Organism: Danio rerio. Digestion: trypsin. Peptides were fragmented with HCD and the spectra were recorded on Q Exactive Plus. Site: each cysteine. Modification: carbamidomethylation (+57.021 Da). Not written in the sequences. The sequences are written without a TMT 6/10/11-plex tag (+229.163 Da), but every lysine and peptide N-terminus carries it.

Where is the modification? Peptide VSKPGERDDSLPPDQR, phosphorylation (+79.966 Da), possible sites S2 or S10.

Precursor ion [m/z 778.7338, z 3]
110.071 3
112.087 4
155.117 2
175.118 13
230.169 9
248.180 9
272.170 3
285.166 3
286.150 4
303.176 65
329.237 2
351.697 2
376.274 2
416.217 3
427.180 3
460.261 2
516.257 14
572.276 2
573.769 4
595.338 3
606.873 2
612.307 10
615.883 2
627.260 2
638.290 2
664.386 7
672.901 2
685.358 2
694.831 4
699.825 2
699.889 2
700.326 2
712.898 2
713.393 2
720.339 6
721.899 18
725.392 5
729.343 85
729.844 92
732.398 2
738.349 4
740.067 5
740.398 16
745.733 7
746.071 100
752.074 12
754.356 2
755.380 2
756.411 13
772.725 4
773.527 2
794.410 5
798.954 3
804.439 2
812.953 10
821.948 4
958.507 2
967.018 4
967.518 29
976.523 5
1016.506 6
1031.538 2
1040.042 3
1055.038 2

The modification lies on S10, hence VSKPGERDDS[Phospho]LPPDQR. For b7++ at 606.873, b8++ at 664.386 and b9++ at 721.899, S10 gives a match and placement on S2 gives none.

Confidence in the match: 99%
Annotated peaks: {"175.12": "y1 +R", "303.18": "y2 +Q", "612.31": "y5 +PPD", "725.39": "y6 +L", "329.24": "b1 +V", "773.53": "b3 +SK", "606.87": "b7++", "664.39": "b8++ +D", "721.90": "b9++ +D", "1016.51": "b14++", "285.17": "y2-H2O", "286.15": "y2-NH3", "794.41": "y7-H3PO4", "712.90": "b9-H2O++", "713.39": "b9-NH3++", "756.41": "b10-H3PO4++", "812.95": "b11-H3PO4++", "967.52": "b14-H3PO4++", "1031.54": "b15-H3PO4++", "746.07": "precursor-H3PO4+++", "772.73": "precursor-H2O+++", "112.09": "immonium R-NH3", "230.17": "cleaved tag"}